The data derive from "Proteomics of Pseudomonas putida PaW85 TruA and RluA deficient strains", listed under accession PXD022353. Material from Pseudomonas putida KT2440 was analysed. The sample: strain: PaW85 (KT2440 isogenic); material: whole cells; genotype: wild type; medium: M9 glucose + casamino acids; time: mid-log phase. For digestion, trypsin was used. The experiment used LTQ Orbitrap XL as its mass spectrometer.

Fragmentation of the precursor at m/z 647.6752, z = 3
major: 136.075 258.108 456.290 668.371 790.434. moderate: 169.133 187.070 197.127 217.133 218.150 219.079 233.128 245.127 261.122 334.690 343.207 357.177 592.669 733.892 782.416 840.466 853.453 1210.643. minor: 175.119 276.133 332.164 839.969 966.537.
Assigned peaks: 175.119 = y1 +R | 343.207 = y3 +PA | 456.290 = y4 +L | 668.371 = y6 +PD | 334.690 = y6 2+ | 782.416 = y7 +N | 853.453 = y8 +A | 966.537 = y9 +I | 1210.643 = y11 +PF | 187.070 = b2 +AD | 258.108 = b3 +A | 357.177 = b4 +V | 169.133 = int(VP-CO) | 197.127 = int(VP) | 217.133 = int(PF-CO) | 245.127 = int(PF) | 276.133 = int(AFG)
Putative peptide: ADAVAFGVPFIANPDLPAR, 0.90
Chemical formula: C90H137N23O25 | Precursor error: -6.1 ppm | Share of listed intensity explained: 68% | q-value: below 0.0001 | Organism: Pseudomonas putida | Observed mass: 1940.004 Da | Stretches of unproven order: A1-D2, A5-V8, P9-F10, P14-D15, P17-A18